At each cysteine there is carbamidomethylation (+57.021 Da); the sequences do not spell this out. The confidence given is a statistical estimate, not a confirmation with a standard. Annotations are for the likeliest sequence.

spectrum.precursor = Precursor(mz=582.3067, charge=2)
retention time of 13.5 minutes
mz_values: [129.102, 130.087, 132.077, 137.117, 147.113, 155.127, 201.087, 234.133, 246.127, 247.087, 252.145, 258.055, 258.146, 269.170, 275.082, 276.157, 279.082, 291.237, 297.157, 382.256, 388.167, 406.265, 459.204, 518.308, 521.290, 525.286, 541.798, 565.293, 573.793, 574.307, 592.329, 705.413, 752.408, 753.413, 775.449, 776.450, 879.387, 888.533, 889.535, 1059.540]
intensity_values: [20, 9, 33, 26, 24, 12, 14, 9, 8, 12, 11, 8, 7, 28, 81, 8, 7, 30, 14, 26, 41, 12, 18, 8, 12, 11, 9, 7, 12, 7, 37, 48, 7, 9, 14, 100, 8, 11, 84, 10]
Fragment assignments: 155.127 y1; 291.237 y2; 406.265 y3; 521.290 y4; 592.329 y5; 705.413 y6; 776.450 y7; 889.535 y8; 525.286 y9++; 275.082 b2; 388.167 b3; 459.204 b4; 137.117 y1-H2O; 258.055 b2-NH3; 247.087 a2; 573.793 precursor-NH3++; 252.145 int DK(+8)
Likeliest peptide: NCLALADDK(+8)K(+8) [99%]
Mods: a heavy SILAC label on K9 and a heavy SILAC label on K10
Chemical formula: C35[13C]12H82N10[15N]4O17S
Monoisotopic mass: 1162.5987 Da
Source protein: Core histone macro-H2A.1 (MACROH2A1, O75367)
Taxon: Homo sapiens
Neutral mass: 1162.599 Da
Order not fixed by the main ion series: none

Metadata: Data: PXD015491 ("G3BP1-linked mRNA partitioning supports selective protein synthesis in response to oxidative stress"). organism=Homo sapiens. The study asks how the stress granule nucleator G3BP1 partitions mRNAs and proteins under arsenite-induced oxidative stress in prostate cancer PC-3 cells. For proteomics, APEX proximity labelling compared heavy SILAC cells expressing APEX-G3BP1 with light SILAC cells expressing empty APEX vector, with or without arsenite. Biotinylated proteins were pulled down with streptavidin and the light and heavy samples were mixed per run. The sample: strain: PC-3; material: cells; extract: streptavidin pull-down of APEX-biotinylated proteins; silac mix: light empty-vector APEX control and heavy APEX-G3BP1. Protease used: trypsin. Mass spectrometer: Orbitrap Fusion Lumos. Fragmentation method: HCD.